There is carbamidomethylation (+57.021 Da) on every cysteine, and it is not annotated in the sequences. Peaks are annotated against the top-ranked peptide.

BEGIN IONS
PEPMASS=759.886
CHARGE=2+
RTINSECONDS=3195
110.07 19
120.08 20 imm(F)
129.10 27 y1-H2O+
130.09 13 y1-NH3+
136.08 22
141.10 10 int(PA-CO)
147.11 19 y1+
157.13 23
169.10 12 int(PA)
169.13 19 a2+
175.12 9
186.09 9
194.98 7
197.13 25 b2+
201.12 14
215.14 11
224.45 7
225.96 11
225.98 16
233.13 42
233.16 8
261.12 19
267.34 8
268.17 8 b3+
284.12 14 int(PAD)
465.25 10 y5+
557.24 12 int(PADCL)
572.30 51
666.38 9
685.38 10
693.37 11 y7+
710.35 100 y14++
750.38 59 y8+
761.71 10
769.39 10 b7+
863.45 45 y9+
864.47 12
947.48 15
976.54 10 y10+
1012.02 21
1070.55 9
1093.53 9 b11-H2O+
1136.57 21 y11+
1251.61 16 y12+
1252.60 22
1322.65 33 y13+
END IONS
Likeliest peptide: VPADCLLGEVGGGFK (0.99)
PTMs: only the fixed ones
Calculated mass: 1517.7548 Da
Bonds covered: 10 of 14
Measured neutral mass: 1517.757 Da
Order taken from the database: E9-V10, G11-F14

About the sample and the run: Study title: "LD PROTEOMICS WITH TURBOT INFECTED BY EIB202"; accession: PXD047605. The biological material was derived from Scophthalmus maximus. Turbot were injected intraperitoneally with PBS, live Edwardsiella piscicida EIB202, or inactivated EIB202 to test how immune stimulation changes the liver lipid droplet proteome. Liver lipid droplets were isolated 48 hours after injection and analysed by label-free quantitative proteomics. Recorded for this sample: material: liver lipid droplets; time: 48 hours post-injection; treatment: PBS injection (control). Peptides were produced with trypsin as the protease. Instrument: Q Exactive HF; fragmentation: HCD.